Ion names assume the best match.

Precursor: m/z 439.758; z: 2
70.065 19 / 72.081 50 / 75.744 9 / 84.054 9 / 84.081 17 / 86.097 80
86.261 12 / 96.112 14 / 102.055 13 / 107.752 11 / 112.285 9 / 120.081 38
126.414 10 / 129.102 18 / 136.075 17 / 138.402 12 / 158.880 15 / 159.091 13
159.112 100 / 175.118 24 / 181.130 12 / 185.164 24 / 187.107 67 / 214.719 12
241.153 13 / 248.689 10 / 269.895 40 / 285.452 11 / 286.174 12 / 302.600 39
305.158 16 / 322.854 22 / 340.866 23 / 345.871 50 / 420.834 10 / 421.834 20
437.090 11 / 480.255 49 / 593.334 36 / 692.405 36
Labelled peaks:
- 72.081: V immonium
- 86.097: L/I immonium
- 120.081: F immonium
- 159.112: a2
- 175.118: y1
- 187.107: b2
- 286.174: b3
- 305.158: y2-NH3
- 480.255: y4
- 593.334: y5
- 692.405: y6
Proposed sequence: SVVISAFR (98%)
Mods: none
Matched intensity: 51%
Protein: TATA-binding protein interacting (TIP20) domain-containing protein (ASPBRDRAFT_111874, A0A1L9V0S9)
Order not fixed by the main ion series: S1-V2, S5-F7

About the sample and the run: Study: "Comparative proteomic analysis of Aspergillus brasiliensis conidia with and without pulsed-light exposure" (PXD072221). Taxonomy: Aspergillus brasiliensis CBS 101740. Conditions of this sample: strain: CBS 101740; material: conidia; treatment: untreated control; dose: 0 J/cm2. Digestion: trypsin. The spectra were recorded on Q Exactive HF.